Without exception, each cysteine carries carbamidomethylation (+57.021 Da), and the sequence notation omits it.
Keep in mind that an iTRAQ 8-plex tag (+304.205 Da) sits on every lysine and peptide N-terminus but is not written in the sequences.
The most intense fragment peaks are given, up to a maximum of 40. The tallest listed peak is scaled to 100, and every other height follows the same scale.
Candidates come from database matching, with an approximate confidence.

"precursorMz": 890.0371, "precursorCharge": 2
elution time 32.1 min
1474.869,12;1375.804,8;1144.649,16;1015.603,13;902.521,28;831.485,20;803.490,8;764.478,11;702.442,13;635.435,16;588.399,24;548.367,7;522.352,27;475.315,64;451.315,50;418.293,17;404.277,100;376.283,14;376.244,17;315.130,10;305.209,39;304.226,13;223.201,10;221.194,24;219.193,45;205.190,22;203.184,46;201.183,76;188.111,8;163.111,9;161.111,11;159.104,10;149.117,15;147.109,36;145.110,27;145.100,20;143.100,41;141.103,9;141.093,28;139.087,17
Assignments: y1+ +K 451.315 | y2+ +A 522.352 | y3+ +L 635.435 | y4+ +E 764.478 | y10+ 1375.804 | b1+ +V 404.277 | b2+ +A 475.315 | b3+ +I 588.399 | b4+ +N 702.442 | b5+ +E 831.485 | b6+ +A 902.521 | b7+ +I 1015.603 | b8+ +E 1144.649 | a1+ 376.283 | a5+ 803.490 | internal NEA 315.130 | intact tag 305.209
Ranking:
1. VAINEAIELAK [90%]
Modifications: only the fixed ones
Formula: C66[13C]14H139N19[15N]2O23
Calculated monoisotopic mass: 1778.0763 Da
Mass error: -9.4 ppm
Protein: Transcription antitermination protein NusB (nusB, B0JGZ3)
Residues: 174-184
Observed mass: 1778.060 Da

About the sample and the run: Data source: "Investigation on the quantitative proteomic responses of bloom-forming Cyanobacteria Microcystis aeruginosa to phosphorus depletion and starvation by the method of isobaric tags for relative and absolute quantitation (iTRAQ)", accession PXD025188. In terms of species, the sample is from Microcystis aeruginosa. Recorded for this sample: strain: FACHB-905; material: cells; medium: BG-11 with varied phosphorus; time: 7 days; mixed conditions: phosphorus 5.4 mg/L (2 replicates), 0.054 mg/L (3 replicates), 0 mg/L (3 replicates); fraction: SCX fraction 5. The enzyme used for digestion was trypsin. Acquisition: HCD on Q Exactive HF.